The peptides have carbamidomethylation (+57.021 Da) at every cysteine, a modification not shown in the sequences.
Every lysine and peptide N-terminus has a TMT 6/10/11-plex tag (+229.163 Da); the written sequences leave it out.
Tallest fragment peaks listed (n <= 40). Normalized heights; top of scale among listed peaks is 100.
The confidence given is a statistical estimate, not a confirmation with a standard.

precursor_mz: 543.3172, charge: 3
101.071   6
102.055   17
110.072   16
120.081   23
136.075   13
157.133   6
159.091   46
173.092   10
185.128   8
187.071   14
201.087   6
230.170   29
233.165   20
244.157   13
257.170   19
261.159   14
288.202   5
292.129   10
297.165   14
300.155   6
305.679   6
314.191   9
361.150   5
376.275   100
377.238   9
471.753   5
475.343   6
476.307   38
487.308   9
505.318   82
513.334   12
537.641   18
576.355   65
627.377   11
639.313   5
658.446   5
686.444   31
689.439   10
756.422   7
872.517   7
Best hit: FVPLWENHK (99%)
Modified residues: only the fixed ones
Chemical formula: C73[13C]8H120N16[15N]2O17
Intensity explained: 55%
Bonds covered: 7 of 8
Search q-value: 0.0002
Fragment matches: 102.055 = imm E; 110.072 = imm H; 120.081 = imm F; 159.091 = imm W; 230.170 = intact tag; 257.170 = y2^2; 305.679 = y3-17^2; 314.191 = y3^2; 376.275 = y1; 377.238 = b1; 471.753 = y5^2; 476.307 = b2; 513.334 = y2; 537.641 = p-17^3; 627.377 = y3; 658.446 = a4; 686.444 = b4; 756.422 = y4; 872.517 = b5

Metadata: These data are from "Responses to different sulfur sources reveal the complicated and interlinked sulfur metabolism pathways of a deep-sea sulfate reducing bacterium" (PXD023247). Derived from Oceanidesulfovibrio marinus. Sample details: run type: fraction series; strain: CS1; material: cells. The enzyme used for digestion was trypsin. Setup: Q Exactive Plus, HCD.